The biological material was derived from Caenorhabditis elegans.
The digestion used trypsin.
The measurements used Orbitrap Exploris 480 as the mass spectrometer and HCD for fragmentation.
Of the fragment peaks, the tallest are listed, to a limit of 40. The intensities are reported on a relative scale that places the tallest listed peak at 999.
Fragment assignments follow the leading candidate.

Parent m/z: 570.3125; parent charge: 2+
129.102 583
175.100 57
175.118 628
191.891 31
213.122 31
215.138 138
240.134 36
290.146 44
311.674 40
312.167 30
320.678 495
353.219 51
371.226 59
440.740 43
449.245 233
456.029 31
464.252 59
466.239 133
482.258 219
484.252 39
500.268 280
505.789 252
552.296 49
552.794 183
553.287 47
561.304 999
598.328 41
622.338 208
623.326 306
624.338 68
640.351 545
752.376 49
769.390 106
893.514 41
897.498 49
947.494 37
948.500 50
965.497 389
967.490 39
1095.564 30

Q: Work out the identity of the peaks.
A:
* 175.12 = y1 +R
* 290.15 = y2 +D
* 640.35 = y5 +PPR
* 320.68 = y5^2
* 769.39 = y6 +E
* 449.25 = y7^2 +K
* 505.79 = y8^2 +L
* 371.23 = b3 +ELK
* 500.27 = b4 +E
* 965.50 = b8
* 622.34 = y5-H2O
* 623.33 = y5-NH3
* 311.67 = y5-H2O^2
* 312.17 = y5-NH3^2
* 440.74 = y7-NH3^2
* 353.22 = b3-H2O
* 482.26 = b4-H2O
* 947.49 = b8-H2O
* 215.14 = a2
* 561.30 = precursor-H2O^2
* 466.24 = int PPRD

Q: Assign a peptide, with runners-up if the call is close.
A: {"ELKEPPRDR": "99%"}

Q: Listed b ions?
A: b3, b4 and b8.

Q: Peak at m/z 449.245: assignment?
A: The identity of the m/z 449.245 peak is y7^2: the last 7 residues (KEPPRDR), charge 2+.

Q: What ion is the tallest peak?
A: m/z: 561.304 | Ion: precursor-H2O^2 | Description: the whole peptide after loss of water